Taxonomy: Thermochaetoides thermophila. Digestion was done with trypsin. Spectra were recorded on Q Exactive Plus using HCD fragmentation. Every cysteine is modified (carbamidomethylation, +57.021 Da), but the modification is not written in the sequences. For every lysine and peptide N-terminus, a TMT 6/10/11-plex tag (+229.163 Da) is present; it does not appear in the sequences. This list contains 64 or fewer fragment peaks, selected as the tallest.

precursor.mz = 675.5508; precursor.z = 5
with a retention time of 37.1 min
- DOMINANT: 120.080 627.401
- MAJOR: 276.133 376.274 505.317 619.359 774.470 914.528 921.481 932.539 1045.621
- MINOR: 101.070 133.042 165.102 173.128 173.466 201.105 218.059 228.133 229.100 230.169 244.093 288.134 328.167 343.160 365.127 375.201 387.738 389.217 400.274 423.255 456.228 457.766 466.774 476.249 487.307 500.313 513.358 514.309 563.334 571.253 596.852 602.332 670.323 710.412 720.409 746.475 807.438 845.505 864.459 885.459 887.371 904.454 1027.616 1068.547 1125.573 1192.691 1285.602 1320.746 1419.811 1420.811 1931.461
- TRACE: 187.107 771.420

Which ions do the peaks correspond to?
101.07 [imm. Q], 120.08 [imm. F], 133.04 [imm. C(cam)], 201.11 [int(PM-CO)], 218.06 [int(CG)], 228.13 [int(LN)], 229.10 [int(PM)], 230.17 [tag ion], 244.09 [int(NE)], 276.13 [int(FQ)], 328.17 [int(VPM)], 343.16 [int(VGAD)], 365.13 [int(CGF)], 375.20 [int(LNF)], 376.27 [y1], 389.22 [int(IFQ)], 400.27 [b2], 456.23 [int(QVPM)], 476.25 [int(SIFQ)], 487.31 [y2-H2O], 505.32 [y2], 513.36 [b3], 571.25 [int(PMVGAD)], 602.33 [y3-NH3], 619.36 [y3], 627.40 [b4], 720.41 [y4], 746.48 [a5], 774.47 [b5], 807.44 [y5], 845.51 [b6], 864.46 [y6], 904.45 [y7-NH3], 914.53 [b7-H2O], 921.48 [y7], 932.54 [b7], 1027.62 [b8-H2O], 1045.62 [b8], 1068.55 [y8], 1125.57 [y9], 1192.69 [b9], 1285.60 [y10], 1320.75 [b10], 1419.81 [b11], 1420.81 [b11 13C]

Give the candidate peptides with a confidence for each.
GILNFASIFQVPMVGADVCGFGGSTNEK
Match probability: 0.99
Close rivals: -

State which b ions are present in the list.
b2, b3, b4, b5, b6, b7, b8, b9, b10 and b11.

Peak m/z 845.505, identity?
m/z 845.505 represents b6, namely the first 6 residues (GILNFA), charge 1+.